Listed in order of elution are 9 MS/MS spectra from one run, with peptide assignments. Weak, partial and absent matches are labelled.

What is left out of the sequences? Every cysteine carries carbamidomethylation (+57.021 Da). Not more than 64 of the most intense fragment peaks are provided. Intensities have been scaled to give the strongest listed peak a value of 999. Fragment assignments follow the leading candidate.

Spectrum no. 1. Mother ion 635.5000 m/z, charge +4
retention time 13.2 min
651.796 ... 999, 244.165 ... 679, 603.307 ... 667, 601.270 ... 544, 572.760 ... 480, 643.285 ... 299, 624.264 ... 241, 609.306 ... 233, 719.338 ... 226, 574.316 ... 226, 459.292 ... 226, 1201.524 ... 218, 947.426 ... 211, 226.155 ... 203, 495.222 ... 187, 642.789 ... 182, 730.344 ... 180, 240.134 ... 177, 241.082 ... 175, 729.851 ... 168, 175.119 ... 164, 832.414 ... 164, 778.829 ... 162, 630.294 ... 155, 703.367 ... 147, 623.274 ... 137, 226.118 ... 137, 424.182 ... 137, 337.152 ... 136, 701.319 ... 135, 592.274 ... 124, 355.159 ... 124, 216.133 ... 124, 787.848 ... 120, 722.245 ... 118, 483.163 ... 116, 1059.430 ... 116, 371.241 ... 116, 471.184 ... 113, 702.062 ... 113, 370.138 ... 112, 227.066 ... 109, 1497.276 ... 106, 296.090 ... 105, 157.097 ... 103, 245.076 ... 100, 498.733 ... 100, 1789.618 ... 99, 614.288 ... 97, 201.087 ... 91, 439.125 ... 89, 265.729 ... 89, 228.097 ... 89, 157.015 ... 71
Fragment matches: y2 +PK = 244.17; y4 +SK = 459.29; y5 +D = 574.32; y6 +E = 703.37; y7 +E = 832.41; y8 +D = 947.43; y14++ = 778.83; b6++ = 370.14; y2-H2O = 226.16; y10-H3PO4++ = 572.76; y11-H3PO4 = 1201.52; y11-H3PO4++ = 601.27; y12-H3PO4++ = 651.80; y13-H3PO4++ = 701.32; y14-H3PO4++ = 729.85; b2-NH3 = 240.13; b6-NH3 = 722.25; b8-H2O++ = 483.16; int GV = 157.10; int AE = 201.09; int SK = 216.13; int ED-H2O = 227.07; int ED = 245.08
Interpretation: QKS[+79.9663]DAEEDGVTGS[+79.9663]QDEEDSKPK
Chance of being right: 0.99
Elemental formula: C94H153N27O51P2; Matched intensity: 53%; Cleavages seen: 8 of 21

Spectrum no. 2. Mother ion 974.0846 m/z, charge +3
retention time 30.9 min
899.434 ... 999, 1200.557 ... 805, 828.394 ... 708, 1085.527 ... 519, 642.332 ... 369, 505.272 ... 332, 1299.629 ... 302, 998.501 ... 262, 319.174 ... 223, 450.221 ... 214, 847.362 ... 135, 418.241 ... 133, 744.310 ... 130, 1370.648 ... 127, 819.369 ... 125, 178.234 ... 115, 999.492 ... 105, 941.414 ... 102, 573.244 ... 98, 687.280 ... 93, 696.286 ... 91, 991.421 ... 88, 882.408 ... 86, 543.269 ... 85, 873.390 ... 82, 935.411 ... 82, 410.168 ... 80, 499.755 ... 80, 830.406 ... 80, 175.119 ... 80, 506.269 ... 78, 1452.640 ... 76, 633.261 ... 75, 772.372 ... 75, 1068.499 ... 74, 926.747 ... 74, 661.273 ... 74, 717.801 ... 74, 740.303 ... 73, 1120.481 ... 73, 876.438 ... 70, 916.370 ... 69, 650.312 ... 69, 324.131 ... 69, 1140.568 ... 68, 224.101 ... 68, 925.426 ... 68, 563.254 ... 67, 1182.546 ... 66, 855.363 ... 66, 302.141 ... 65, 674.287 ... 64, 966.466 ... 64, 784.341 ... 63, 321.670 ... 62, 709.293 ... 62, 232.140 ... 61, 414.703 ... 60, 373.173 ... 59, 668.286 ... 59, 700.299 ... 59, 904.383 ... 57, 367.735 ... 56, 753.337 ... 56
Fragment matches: y1 +R = 175.12; y2 +G = 232.14; y3 +S = 319.17; y4 +V = 418.24; y5 +S = 505.27; y6 +H = 642.33; y6++ = 321.67; y8 +GE = 828.39; y8++ = 414.70; y9 +A = 899.43; y9++ = 450.22; y10 +V = 998.50; y10++ = 499.76; y11 +S = 1085.53; y11++ = 543.27; y12 +D = 1200.56; y13 +V = 1299.63; y13++ = 650.31; y14 +A = 1370.65; y9-NH3 = 882.41; y11-NH3 = 1068.50; y12-H2O = 1182.55; p-H3PO4+++ = 941.41; int ADH = 324.13; int VGSE = 373.17
Interpretation: TS[+79.9663]PADHGGSVGSESGGSAVDSVAGEHSVSGR
Chance of being right: 0.50
Also possible: TSPADHGGS[+79.9663]VGSESGGSAVDSVAGEHSVSGR (0.10); TSPADHGGSVGS[+79.9663]ESGGSAVDSVAGEHSVSGR (0.10); TSPADHGGSVGSES[+79.9663]GGSAVDSVAGEHSVSGR (0.10)

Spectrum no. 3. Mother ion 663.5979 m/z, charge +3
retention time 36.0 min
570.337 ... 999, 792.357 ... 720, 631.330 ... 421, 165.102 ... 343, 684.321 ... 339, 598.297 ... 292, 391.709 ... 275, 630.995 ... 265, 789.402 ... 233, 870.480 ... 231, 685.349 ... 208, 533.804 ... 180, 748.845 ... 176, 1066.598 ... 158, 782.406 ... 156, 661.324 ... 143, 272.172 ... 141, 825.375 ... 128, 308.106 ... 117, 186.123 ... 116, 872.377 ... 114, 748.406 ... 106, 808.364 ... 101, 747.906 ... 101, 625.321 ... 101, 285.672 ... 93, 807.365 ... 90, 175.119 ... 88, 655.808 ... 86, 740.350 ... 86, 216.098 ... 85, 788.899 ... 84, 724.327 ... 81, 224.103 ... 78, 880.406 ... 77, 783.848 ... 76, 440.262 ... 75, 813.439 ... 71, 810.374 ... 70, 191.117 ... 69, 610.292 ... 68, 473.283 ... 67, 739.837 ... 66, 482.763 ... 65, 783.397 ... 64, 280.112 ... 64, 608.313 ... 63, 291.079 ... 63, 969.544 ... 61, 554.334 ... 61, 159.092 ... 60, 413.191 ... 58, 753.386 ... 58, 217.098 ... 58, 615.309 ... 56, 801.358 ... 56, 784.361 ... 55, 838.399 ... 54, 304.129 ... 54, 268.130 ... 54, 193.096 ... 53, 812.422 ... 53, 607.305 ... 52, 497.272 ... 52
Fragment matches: y1 +R = 175.12; y2 +P = 272.17; y5 +PRC = 685.35; y6 +P = 782.41; y6++ = 391.71; b2 +FC = 308.11; y8-H3PO4++ = 482.76; y10-H3PO4++ = 598.30; y11-H3PO4++ = 655.81; y12-H3PO4++ = 684.32; y13-H3PO4++ = 748.85; y14-H3PO4++ = 792.36; y15-H3PO4++ = 872.38; a2 = 280.11
Interpretation: FCSEGDCAIS[+79.9663]PPRCPR
Chance of being right: 0.99
Elemental formula: C77H122N25O29PS3; Matched intensity: 32%; Cleavages seen: 5 of 15

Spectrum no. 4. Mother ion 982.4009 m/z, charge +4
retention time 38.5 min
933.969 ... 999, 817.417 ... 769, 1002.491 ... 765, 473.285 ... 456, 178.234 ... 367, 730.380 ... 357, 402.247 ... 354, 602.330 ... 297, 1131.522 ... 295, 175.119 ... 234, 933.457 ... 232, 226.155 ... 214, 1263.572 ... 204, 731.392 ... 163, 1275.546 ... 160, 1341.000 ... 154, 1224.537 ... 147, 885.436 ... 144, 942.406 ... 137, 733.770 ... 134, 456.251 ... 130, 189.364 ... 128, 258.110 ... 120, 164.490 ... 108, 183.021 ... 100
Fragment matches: y1 +R = 175.12; y4 +GGL = 402.25; y5 +A = 473.29; y6 +E = 602.33; y7 +Q = 730.38; y8 +S = 817.42; y10 +GQ = 1002.49; y11 +E = 1131.52; y23++ = 1224.54; b2 +KP = 226.16; y5-NH3 = 456.25; int QE = 258.11
Interpretation: KPES[+79.9663]SKDSS[+79.9663]EDESGPEEKQTAEEMEGQSQEAGGLR
Chance of being right: 0.10
Also possible: KPES[+79.9663]SKDS[+79.9663]SEDESGPEEKQTAEEMEGQSQEAGGLR (0.10); KPES[+79.9663]S[+79.9663]KDSSEDESGPEEKQTAEEMEGQSQEAGGLR (0.10); KPESS[+79.9663]KDSS[+79.9663]EDESGPEEKQTAEEMEGQSQEAGGLR (0.10)

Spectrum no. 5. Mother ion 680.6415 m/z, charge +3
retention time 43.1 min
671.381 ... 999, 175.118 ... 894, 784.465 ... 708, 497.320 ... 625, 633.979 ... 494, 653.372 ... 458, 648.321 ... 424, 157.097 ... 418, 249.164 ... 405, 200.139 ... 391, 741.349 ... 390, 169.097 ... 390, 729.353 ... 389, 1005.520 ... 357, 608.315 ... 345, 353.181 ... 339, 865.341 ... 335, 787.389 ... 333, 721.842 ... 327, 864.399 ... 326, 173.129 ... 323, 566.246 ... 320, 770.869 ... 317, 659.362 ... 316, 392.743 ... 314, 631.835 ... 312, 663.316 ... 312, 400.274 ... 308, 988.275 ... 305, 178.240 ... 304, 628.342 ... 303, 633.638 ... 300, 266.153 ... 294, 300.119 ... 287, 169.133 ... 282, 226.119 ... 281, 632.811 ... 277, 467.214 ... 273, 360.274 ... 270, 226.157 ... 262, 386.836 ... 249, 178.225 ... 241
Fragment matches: y1 +R = 175.12; y3 +PK = 400.27; y4 +P = 497.32; y4++ = 249.16; y6 +SS = 671.38; y7 +L = 784.47; y7++ = 392.74; y14++ = 787.39; y6-H2O = 653.37; y13-H2O++ = 721.84; int PSD = 300.12
Interpretation: S[+79.9663]PSDLS[+79.9663]PESPVLSSPPKR
Chance of being right: 0.35
Also possible: S[+79.9663]PSDLSPES[+79.9663]PVLSSPPKR (0.25); SPSDLS[+79.9663]PES[+79.9663]PVLSSPPKR (0.15)

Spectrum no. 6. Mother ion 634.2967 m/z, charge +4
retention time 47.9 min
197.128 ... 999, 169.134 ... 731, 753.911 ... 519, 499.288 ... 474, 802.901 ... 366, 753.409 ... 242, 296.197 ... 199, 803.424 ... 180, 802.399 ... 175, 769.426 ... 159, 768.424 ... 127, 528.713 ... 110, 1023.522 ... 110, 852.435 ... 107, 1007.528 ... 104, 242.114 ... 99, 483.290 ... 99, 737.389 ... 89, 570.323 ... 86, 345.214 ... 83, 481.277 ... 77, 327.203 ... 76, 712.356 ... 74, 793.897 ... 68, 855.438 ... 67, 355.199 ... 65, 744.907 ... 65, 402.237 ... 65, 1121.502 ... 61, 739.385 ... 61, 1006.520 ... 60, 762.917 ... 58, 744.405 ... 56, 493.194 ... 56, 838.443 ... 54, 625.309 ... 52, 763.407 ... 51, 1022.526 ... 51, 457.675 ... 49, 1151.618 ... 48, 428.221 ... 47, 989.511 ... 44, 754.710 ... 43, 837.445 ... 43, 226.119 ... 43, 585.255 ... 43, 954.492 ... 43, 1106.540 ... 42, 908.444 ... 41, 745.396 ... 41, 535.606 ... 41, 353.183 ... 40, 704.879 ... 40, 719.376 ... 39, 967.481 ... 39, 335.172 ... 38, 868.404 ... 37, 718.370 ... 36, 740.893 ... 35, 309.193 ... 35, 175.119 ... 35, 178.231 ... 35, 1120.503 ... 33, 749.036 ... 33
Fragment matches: y7 = 718.37; y8 +H = 855.44; y8++ = 428.22; y9 +V = 954.49; y14++ = 740.89
Interpretation: S[+79.9663]SSSVHLM[+15.9949]EPQTTVVHNATDGIK
Chance of being right: 0.30
Also possible: SSSS[+79.9663]VHLM[+15.9949]EPQTTVVHNATDGIK (0.05); SSSSVHLM[+15.9949]EPQT[+79.9663]TVVHNATDGIK (0.05); SS[+79.9663]SSVHLM[+15.9949]EPQTTVVHNATDGIK (0.05)

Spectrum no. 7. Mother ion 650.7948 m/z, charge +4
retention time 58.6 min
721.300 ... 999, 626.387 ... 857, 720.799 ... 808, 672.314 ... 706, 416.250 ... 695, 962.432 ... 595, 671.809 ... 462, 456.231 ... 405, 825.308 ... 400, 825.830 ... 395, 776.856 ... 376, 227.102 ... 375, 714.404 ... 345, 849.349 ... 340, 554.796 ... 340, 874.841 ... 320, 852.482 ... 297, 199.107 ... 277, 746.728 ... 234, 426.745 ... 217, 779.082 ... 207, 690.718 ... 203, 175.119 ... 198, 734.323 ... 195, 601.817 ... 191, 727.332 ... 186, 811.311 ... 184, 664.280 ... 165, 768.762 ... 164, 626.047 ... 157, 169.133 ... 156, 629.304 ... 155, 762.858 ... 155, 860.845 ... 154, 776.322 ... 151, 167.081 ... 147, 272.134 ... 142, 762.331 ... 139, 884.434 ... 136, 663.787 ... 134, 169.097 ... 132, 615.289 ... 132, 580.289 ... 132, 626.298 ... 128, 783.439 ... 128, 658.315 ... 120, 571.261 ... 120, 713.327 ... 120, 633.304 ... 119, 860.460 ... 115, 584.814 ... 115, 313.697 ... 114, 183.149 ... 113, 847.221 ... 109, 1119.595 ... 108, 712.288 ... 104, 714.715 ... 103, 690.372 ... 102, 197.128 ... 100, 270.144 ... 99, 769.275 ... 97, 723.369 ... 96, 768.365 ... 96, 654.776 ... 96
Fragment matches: y4 = 416.25; y6 +PL = 626.39; y6++ = 313.70; y8 +PE = 852.48; y8++ = 426.75; b13++ = 768.76; b14++ +L = 825.31; b15++ +V = 874.84; b2-NH3 = 169.10; b7-H2O = 847.22; b14-H3PO4++ = 776.32; p-H3PO4++++ = 626.30; int PTA = 270.14
Interpretation: KGSS[+79.9663]EES[+79.9663]VDEDRGLVPEPLPTAK
Chance of being right: 0.25
Also possible: KGS[+79.9663]SEES[+79.9663]VDEDRGLVPEPLPTAK (0.20); KGS[+79.9663]S[+79.9663]EESVDEDRGLVPEPLPTAK (0.20)

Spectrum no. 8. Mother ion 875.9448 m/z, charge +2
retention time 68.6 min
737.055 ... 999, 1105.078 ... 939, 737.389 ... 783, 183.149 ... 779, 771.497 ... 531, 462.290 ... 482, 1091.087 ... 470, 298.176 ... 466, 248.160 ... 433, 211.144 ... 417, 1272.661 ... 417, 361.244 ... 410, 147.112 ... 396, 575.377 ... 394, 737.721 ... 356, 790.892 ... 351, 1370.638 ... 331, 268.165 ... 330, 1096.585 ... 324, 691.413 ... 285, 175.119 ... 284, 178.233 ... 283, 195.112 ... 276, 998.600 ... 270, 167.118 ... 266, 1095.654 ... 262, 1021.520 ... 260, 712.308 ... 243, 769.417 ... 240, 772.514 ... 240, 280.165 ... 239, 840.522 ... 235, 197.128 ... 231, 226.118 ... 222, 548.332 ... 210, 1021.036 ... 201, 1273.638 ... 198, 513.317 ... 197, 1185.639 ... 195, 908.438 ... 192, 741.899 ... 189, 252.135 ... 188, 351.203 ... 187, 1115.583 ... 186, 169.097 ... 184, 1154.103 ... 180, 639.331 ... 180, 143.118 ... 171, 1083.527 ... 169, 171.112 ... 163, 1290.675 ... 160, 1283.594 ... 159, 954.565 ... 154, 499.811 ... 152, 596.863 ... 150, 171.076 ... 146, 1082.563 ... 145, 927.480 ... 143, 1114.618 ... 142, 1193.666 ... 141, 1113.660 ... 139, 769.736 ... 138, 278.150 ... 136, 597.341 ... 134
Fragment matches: y1 +K = 147.11; y2 +T = 248.16; y3 +L = 361.24; y4 +T = 462.29; y5 +L = 575.38; y7 +PV = 771.50; y11 = 1283.59; y12 +S = 1370.64; y14++ +PL = 790.89; b2 +VA = 171.11; b3 +P = 268.17; y8-H3PO4 = 840.52; y9-H3PO4 = 954.57; y11-H3PO4 = 1185.64; y12-H3PO4 = 1272.66; y14-H3PO4++ = 741.90; a2 = 143.12; int PLS-H2O = 280.17; int PLS = 298.18
Interpretation: VAPLSACNS[+79.9663]PVLTLTK
Chance of being right: 0.99
Elemental formula: C73H128N19O26PS; Matched intensity: 33%; Cleavages seen: 10 of 15

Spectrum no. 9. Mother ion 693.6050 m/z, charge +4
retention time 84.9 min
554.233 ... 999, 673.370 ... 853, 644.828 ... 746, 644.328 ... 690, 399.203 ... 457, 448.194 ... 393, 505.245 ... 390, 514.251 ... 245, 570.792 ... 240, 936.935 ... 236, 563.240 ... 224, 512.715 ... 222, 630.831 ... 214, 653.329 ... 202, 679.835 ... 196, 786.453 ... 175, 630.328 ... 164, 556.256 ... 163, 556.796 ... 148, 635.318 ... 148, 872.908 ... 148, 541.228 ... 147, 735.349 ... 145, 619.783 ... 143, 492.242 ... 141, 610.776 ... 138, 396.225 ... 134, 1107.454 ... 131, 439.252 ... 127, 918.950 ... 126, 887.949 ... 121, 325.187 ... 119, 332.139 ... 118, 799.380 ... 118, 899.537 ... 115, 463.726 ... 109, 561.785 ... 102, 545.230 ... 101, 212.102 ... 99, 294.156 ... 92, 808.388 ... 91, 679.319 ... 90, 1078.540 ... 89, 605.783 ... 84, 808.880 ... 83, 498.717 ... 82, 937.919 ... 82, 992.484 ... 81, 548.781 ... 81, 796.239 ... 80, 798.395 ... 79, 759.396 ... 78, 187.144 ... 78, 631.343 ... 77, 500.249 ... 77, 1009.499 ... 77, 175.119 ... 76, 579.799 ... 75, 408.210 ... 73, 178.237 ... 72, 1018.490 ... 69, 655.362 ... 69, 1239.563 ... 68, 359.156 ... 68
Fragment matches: y6 = 673.37; y7 +I = 786.45; y8 +L = 899.54; b3 +VGH = 294.16; b5 +FD = 556.26; b14++ = 808.39; b15++ +E = 872.91; b16++ +Q = 936.94; b9-NH3 = 992.48; b10-H3PO4 = 1078.54; b13-H2O++ = 735.35; b14-H3PO4++ = 759.40; b14-H2O++ = 799.38; b16-H3PO4++ = 887.95; int IPN = 325.19; int TQE = 359.16; int PNLA = 396.23
Interpretation: VGHFDPVTRS[+79.9663]PLTQEQLIPNLAMK
Chance of being right: 0.50
Also possible: VGHFDPVTRSPLT[+79.9663]QEQLIPNLAMK (0.35); VGHFDPVT[+79.9663]RSPLTQEQLIPNLAMK (0.05)

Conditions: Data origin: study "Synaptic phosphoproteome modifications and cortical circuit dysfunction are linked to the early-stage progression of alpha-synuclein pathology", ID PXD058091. Species of origin: Mus musculus. Cleaved with trypsin. Acquired on Orbitrap Fusion Lumos with HCD.